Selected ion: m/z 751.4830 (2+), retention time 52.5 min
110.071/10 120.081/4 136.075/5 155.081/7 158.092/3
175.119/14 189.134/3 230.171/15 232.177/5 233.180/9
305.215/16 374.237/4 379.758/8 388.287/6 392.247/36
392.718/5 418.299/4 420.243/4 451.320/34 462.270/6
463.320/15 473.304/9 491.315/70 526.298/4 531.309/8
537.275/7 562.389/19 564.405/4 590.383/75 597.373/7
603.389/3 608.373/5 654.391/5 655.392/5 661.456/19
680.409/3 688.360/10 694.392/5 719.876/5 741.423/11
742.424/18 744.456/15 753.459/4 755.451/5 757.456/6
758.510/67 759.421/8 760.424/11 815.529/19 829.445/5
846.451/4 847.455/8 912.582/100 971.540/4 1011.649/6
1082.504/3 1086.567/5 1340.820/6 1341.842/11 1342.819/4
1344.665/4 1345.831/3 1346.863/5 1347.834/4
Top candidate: [+304.2071]-SVVPGPPLK[+304.2071]
Posterior probability: 99%
PTMs: a TMTpro tag on the N-terminus and a TMTpro tag on K9; Mass error: -0.7 ppm; Share of listed intensity explained: 65%; Bond coverage: 8 of 8; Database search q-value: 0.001; Species: Homo sapiens; Precursor neutral mass: 1500.951 Da; Residues the ladder does not order: none
Fragment ions: 451.32 = y1, 564.41 = y2, 661.46 = y3, 758.51 = y4, 379.76 = y4++, 815.53 = y5, 912.58 = y6, 1011.65 = y7, 392.25 = b1, 491.32 = b2, 590.38 = b3, 744.46 = b5, 473.30 = b2-H2O, 463.32 = a2, 562.39 = a3, 155.08 = internal-PG, 462.27 = internal-PGPPL, 305.22 = whole tag

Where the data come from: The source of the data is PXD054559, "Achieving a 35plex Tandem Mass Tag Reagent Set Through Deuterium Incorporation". The analysed material came from Homo sapiens. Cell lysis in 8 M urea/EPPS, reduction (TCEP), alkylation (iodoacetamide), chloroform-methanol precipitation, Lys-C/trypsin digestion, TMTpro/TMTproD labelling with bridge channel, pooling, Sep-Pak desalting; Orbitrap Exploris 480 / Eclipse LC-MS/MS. Sample details: material: cells. The enzyme used for digestion was trypsin. The peptide ions were fragmented by HCD.